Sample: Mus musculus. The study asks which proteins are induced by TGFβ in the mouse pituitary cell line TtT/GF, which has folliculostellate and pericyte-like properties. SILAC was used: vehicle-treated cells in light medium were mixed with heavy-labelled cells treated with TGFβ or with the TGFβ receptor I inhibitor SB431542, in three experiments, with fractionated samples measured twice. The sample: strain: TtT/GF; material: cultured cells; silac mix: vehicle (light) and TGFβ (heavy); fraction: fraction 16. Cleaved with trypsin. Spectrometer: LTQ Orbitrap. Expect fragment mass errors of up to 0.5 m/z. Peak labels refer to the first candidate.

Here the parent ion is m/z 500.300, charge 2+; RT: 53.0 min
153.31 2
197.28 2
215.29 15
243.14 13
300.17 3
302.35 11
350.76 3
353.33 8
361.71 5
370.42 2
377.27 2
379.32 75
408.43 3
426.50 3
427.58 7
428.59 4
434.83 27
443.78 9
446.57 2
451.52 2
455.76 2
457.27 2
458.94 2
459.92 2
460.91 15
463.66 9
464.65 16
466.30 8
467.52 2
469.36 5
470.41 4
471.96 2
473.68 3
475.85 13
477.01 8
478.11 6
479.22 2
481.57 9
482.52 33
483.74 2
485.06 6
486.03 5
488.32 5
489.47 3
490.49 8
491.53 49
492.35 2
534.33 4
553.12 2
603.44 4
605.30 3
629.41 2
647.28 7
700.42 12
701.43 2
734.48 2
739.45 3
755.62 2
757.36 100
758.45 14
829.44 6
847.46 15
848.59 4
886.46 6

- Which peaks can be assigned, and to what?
  353.33 = y3, 466.30 = y4, 603.44 = y5, 302.35 = y5^2, 700.42 = y6, 350.76 = y6^2, 757.36 = y7, 379.32 = y7^2, 886.46 = y8, 443.78 = y8^2, 243.14 = b2, 300.17 = b3, 534.33 = b5, 647.28 = b6, 734.48 = b7, 847.46 = b8, 739.45 = y7-18, 434.83 = y8-18^2, 829.44 = b8-18, 491.53 = p-18^2, 701.43 = y6 M+1, 758.45 = y7 M+1, 848.59 = b8 M+1

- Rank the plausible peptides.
  LEGPHLSLK[+6.0201]
Conf.: 0.99

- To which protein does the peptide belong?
  AHNAK nucleoprotein (Ahnak, E9Q616), residues 5053 to 5061.

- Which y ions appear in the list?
  y3, y4, y5, y6, y7 and y8.